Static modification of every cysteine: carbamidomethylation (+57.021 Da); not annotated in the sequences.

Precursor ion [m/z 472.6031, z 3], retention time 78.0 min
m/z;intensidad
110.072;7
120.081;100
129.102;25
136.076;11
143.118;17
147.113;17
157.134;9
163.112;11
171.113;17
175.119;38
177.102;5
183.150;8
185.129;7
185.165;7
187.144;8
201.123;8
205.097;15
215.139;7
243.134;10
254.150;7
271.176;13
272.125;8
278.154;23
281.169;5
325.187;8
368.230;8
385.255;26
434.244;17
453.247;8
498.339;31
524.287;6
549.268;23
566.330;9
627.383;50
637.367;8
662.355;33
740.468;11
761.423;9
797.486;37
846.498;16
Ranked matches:
1. LGTIAGAAVLDGVMK, probability 99%
Modified residues: none | Calculated monoisotopic mass: 1414.7854 Da | Backbone bonds with an ion: 7 of 14 | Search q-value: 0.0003 | Taxon: Myxococcus xanthus | Precursor neutral mass: 1414.787 Da
Peak labels: 147.113 = y1 | 278.154 = y2 | 434.244 = y4 | 549.268 = y5 | 662.355 = y6 | 761.423 = y7 | 171.113 = b2 | 129.102 = y1-H2O | 254.150 = b3-H2O | 566.330 = b7-H2O | 637.367 = b8-H2O | 143.118 = a2 | 272.125 = internal-DGV

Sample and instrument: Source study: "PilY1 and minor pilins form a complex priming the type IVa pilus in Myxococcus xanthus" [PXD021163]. The sample was obtained from Myxococcus xanthus DK 1622. Conditions of this sample: strain: DK1622 derivative. Digest: trypsin. Instrument of acquisition: Q Exactive.